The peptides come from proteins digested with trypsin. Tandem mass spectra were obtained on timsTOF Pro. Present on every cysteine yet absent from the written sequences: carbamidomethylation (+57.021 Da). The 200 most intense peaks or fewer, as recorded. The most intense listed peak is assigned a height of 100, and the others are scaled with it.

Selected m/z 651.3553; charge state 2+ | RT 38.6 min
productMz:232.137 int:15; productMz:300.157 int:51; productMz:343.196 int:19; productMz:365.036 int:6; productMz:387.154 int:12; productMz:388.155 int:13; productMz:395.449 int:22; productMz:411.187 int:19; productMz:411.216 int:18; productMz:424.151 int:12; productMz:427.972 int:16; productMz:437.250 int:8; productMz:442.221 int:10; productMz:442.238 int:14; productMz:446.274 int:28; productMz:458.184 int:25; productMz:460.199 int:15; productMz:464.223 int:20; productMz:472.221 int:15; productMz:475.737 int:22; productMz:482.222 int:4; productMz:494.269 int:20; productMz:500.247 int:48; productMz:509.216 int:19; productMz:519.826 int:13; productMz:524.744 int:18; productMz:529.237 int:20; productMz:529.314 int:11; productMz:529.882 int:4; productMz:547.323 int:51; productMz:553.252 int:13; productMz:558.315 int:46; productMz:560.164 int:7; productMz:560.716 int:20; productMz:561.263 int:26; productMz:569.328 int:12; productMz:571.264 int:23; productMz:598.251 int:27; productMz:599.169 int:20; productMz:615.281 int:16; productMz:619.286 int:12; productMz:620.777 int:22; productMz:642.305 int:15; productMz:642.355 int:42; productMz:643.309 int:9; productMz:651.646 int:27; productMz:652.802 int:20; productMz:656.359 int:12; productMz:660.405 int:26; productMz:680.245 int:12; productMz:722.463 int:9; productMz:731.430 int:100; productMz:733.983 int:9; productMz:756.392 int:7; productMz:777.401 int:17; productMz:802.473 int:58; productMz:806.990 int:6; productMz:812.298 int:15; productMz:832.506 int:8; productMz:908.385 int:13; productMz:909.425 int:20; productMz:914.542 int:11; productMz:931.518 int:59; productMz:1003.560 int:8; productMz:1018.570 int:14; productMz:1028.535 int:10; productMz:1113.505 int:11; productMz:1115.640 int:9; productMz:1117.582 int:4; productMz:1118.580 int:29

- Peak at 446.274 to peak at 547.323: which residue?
  It works out to 101.049, which fits threonine (T) (residue mass 101.048).

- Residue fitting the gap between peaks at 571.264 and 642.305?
  Observed 71.041, residue mass 71.037, matched to alanine (A).

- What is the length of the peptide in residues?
  It contains 13 residues.

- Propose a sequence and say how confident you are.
  LADAEAAITSALR - very high, 99%

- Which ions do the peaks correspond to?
  300.157 [b3], 446.274 [y4], 482.222 [b5-H2O], 529.314 [y5-H2O], 547.323 [y5], 553.252 [b6-H2O], 571.264 [b6], 642.305 [b7], 642.355 [parent-H2O(2+)], 643.309 [b7 M+1], 660.405 [y6], 731.430 [y7], 802.473 [y8], 931.518 [y9], 1117.582 [y11]